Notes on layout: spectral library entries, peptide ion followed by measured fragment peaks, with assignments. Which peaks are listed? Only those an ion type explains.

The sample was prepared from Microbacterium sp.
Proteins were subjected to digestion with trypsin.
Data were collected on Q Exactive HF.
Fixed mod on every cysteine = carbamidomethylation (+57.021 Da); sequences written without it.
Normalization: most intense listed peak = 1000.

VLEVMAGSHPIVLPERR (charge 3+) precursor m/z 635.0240
```text
mz=185.165 int=1000 <a2>
mz=213.160 int=730 <b2>
mz=175.119 int=509 <y1>
mz=342.202 int=434 <b3>
mz=201.123 int=214 <internal-EV-28>
mz=243.135 int=206 <internal-LE>
mz=331.220 int=169 <y2>
mz=962.578 int=137 <y8-17>
mz=979.606 int=129 <y8>
mz=229.119 int=105 <internal-EV>
mz=845.959 int=104 <y15^2>
mz=666.381 int=104 <y12^2>
mz=215.139 int=100 <internal-LE-28>
mz=731.904 int=96 <y13^2>
mz=441.273 int=59 <b4>
```
Reliability: firm

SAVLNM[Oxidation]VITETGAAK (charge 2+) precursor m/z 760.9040
```text
mz=258.145 int=1000 <b3>
mz=790.431 int=807 <y8>
mz=677.346 int=605 <y7>
mz=159.077 int=590 <b2>
mz=889.501 int=535 <y9>
mz=1150.578 int=383 <y11>
mz=447.256 int=344 <y5>
mz=1086.577 int=334 <y11-64>
mz=1036.536 int=246 <y10>
mz=131.082 int=221 <a2>
mz=346.208 int=212 <y4>
mz=262.085 int=194 <internal-NM[Oxidation]>
mz=1263.670 int=182 <y12>
mz=972.543 int=182 <y10-64>
mz=218.150 int=161 <y2>
mz=375.169 int=147 <internal-LNM[Oxidation]>
mz=1199.669 int=141 <y12-64>
mz=474.239 int=138 <internal-VLNM[Oxidation]>
mz=615.282 int=138 <b6-17>
mz=576.299 int=137 <y6>
mz=361.153 int=135 <internal-NM[Oxidation]V>
mz=468.245 int=135 <b5-17>
mz=228.134 int=125 <internal-LN>
mz=147.113 int=121 <y1>
mz=129.102 int=105 <y1-18>
mz=185.165 int=95 <internal-VL-28>
mz=327.204 int=94 <internal-VLN>
mz=371.231 int=87 <b4>
mz=632.313 int=76 <b6>
mz=289.187 int=73 <y3>
mz=130.087 int=63 <y1-17>
mz=213.160 int=62 <internal-VL>
mz=219.116 int=51 <internal-M[Oxidation]V-28>
mz=1133.555 int=51 <y11-17>
mz=772.423 int=27 <y8-18>
mz=247.112 int=26 <internal-M[Oxidation]V>
mz=343.236 int=23 <a4>
mz=485.277 int=22 <b5>
mz=714.351 int=22 <b7-17>
mz=230.114 int=22 <internal-TGA>
mz=240.135 int=22 <b3-18>
mz=731.380 int=21 <b7>
mz=200.140 int=20 <y2-18>
```
Reliability: firm

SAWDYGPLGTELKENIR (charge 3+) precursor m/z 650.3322
```text
mz=159.091 int=1000 <W immonium>
mz=531.289 int=325 <y4>
mz=1059.579 int=234 <y9>
mz=136.076 int=192 <Y immonium>
mz=745.418 int=158 <y13^2>
mz=159.077 int=120 <b2>
mz=175.119 int=109 <y1>
mz=664.374 int=91 <y12^2 M+1>
mz=772.471 int=86 <y6>
mz=901.503 int=82 <y7>
mz=1002.567 int=68 <y8>
mz=268.165 int=66 <internal-GPL>
mz=663.867 int=64 <y12^2>
mz=402.245 int=60 <y3>
mz=345.155 int=58 <b3>
mz=1172.661 int=55 <y10>
mz=530.292 int=45 <y9^2>
```
Reliability: firm